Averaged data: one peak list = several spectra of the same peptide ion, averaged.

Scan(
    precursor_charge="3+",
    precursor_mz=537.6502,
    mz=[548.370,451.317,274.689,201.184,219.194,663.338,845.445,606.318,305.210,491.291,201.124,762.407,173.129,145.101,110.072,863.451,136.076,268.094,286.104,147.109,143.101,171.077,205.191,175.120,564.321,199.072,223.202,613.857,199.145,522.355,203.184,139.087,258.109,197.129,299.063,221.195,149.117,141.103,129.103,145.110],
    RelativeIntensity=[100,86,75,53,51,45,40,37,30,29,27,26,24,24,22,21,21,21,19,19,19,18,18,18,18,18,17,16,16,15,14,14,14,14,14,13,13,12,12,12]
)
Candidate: (itraq8)-WN(deam)GVTVTPK(itraq8)
Estimated probability: 99%
Modifications: an iTRAQ 8-plex tag on the N-terminus, deamidation on N2 and an iTRAQ 8-plex tag on K9
Formula: C60[13C]14H119N17[15N]2O20
Theoretical neutral mass: 1609.9289 Da
Matched intensity: 50%
Bond coverage: 7 of 8
Source protein: Protein YgiW (ygiW, P0ADU5)
Order not fixed by the main ion series: V6-T7
Peak identities: 173.129 (VT-CO internal) | 201.124 (VT internal) | 274.689 (y2 2+) | 305.210 (tag ion) | 451.317 (y1) | 491.291 (b1) | 548.370 (y2) | 606.318 (b2) | 663.338 (b3) | 762.407 (b4) | 845.445 (b5-H2O) | 863.451 (b5)

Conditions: The specimen is from Escherichia coli. How were the ions fragmented? By HCD.